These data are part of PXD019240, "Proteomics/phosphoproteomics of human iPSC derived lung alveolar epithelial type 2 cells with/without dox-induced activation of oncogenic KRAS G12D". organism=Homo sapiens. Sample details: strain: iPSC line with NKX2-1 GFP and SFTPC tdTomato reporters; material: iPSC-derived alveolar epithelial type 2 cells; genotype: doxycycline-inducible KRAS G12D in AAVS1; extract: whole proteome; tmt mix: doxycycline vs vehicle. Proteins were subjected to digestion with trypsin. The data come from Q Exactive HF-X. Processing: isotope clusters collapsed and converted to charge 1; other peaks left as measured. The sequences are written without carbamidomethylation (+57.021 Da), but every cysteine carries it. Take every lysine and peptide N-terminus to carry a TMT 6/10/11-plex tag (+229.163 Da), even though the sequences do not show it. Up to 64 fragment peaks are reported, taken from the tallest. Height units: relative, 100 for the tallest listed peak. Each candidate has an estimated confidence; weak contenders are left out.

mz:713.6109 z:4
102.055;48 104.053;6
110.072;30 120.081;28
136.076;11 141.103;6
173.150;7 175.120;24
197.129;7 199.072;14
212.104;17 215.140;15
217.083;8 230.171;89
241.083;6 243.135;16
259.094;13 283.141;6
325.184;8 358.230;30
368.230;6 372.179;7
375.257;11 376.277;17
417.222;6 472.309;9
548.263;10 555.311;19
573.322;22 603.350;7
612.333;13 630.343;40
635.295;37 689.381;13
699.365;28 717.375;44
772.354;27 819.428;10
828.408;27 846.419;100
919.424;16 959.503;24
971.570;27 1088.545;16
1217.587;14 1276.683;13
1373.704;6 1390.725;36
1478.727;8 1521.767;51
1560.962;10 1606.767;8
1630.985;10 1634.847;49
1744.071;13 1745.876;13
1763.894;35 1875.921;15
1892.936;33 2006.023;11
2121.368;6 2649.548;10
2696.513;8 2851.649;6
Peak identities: y1 (175.120) | y3 (417.222) | y4 (548.263) | y5 (635.295) | y6 (772.354) | y7 (919.424) | y8 (1276.683) | y9 (1390.725) | y10 (1521.767) | y11 (1634.847) | y12 (1763.894) | y13 (1892.936) | y14 (2006.023) | b1 (358.230) | b3 (573.322) | b4 (630.343) | b5 (717.375) | b6 (846.419) | b7 (959.503) | b8 (1088.545) | b9 (1217.587) | y9-NH3 (1373.704) | y12-H2O (1745.876) | y13-NH3 (1875.921) | b3-H2O (555.311) | b4-H2O (612.333) | b5-H2O (699.365) | b6-H2O (828.408) | a5 (689.381) | int SE-H2O (199.072) | int EL-CO (215.140) | int SE (217.083) | int EE-H2O (241.083) | int EL (243.135) | int EE (259.094) | int ELE (372.179) | int NK (472.309) | int MNK (603.350) | Imm-E (102.055) | Imm-M (104.053) | Imm-H (110.072) | Imm-F (120.081) | tag ion (230.171)
Potential peptides: {"QQSGSELEELMNKFHSMNQR": "confident"}
Mods: only the fixed ones | Calculated monoisotopic mass: 2850.4158 Da | Precursor error: -0.5 ppm | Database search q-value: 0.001 | Protein match: Epidermal growth factor receptor kinase substrate 8-like protein 2 (EPS8L2, Q9H6S3) | Residues: 691-710 | Precursor neutral mass: 2850.414 Da